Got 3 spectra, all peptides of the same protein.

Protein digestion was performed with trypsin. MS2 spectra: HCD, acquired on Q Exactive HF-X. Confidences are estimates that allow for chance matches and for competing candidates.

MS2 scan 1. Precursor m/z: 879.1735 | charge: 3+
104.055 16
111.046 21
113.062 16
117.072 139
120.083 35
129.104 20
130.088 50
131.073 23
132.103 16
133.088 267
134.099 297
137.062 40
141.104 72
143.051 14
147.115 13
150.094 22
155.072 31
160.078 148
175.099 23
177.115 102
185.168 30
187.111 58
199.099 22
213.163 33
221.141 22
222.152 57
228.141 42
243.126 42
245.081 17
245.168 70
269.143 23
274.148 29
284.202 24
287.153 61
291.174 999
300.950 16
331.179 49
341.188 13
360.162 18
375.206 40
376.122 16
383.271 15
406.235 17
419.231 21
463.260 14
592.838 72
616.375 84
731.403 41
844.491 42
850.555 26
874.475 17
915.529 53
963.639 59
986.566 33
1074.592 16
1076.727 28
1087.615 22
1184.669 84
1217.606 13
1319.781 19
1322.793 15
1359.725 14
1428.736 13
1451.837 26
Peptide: VLAVKPEIILMDEPTAALDPISTAK
Probability: 99%
Also possible: n/a
Interpreted peaks: immonium M 104.055, y(1)-18 129.104, y(1)-17 130.088, y(1) 147.115, a(2) 185.168, b(2) 213.163, b(3) 284.202, internal PTAA 341.188, internal LMD 360.162, internal MDE 376.122, b(4) 383.271, y(4) 406.235, y(12)(2+) 592.838, y(6) 616.375, y(7) 731.403, y(8) 844.491, b(8) 850.555, y(9) 915.529, b(9) 963.639, y(10) 986.566, b(10) 1076.727, y(11) 1087.615, y(12) 1184.669, b(12) 1322.793, y(14) 1428.736, b(13) 1451.837

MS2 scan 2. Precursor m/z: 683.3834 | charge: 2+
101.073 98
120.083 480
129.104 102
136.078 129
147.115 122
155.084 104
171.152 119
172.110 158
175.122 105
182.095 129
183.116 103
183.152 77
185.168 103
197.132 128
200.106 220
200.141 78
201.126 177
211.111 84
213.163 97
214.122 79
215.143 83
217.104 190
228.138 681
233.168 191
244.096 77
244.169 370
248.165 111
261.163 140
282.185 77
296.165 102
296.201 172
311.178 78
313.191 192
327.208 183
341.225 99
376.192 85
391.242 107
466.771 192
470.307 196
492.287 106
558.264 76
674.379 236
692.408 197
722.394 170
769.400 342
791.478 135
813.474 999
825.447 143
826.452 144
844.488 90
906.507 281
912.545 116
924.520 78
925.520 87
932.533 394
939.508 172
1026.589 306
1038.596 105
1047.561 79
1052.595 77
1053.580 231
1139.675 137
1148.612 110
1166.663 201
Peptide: QALFDVSLTFPK
Probability: 99%
Also possible: n/a
Interpreted peaks: a(1) 101.073, immonium F 120.083, y(1)-18 129.104, y(1) 147.115, a(2) 172.110, b(2)-18 182.095, b(2) 200.106, y(2) 244.169, b(3)-17 296.165, b(3) 313.191, internal LFD 376.192, y(3) 391.242, y(4) 492.287, b(5)-17 558.264, precursor-18(2+) 674.379, y(6) 692.408, y(7) 791.478, y(8) 906.507, y(9) 1053.580, y(10) 1166.663
Likely co-fragmented peptide: LNINVPEIWIR, charge 2, m/z 683.91; its peaks: y(1) 175.122, b(2) 228.138, b(3) 341.225, y(6) 813.474, y(7) 912.545, y(8) 1026.589, y(9) 1139.675

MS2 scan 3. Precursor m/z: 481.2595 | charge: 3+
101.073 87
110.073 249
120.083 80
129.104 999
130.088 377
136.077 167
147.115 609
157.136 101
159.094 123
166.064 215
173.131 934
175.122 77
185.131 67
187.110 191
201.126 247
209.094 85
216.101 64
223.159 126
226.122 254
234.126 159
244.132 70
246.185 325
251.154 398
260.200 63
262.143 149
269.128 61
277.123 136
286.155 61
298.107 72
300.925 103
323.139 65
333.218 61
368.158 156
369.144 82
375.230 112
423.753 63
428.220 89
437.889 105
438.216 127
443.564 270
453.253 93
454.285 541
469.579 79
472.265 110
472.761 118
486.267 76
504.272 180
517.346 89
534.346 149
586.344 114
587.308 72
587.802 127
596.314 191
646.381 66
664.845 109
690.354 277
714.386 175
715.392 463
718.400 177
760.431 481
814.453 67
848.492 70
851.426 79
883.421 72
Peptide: LHGTTNKWELDK
Probability: 99%
Also possible: n/a
Interpreted peaks: immonium H 110.073, y(1)-18 129.104, y(1)-17 130.088, y(1) 147.115, immonium W 159.094, a(2) 223.159, y(2)-18 244.132, b(2) 251.154, y(2) 262.143, y(3) 375.230, y(11)(3+) 443.564, y(4)-18 486.267, y(4) 504.272, y(10)-18(2+) 587.308, y(10)-17(2+) 587.802, y(10)(2+) 596.314, y(11)(2+) 664.845, y(5) 690.354

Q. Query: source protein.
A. Phosphate ABC transporter (ATP-binding protein) (pstB, A0A1D2K0S1, Brochothrix thermosphacta).

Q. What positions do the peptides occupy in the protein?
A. QALFDVSLTFPK (17-28), LHGTTNKWELDK (110-121), VLAVKPEIILMDEPTAALDPISTAK (160-184).

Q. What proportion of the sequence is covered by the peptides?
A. Sequence coverage is 20% (49 of 250 residues).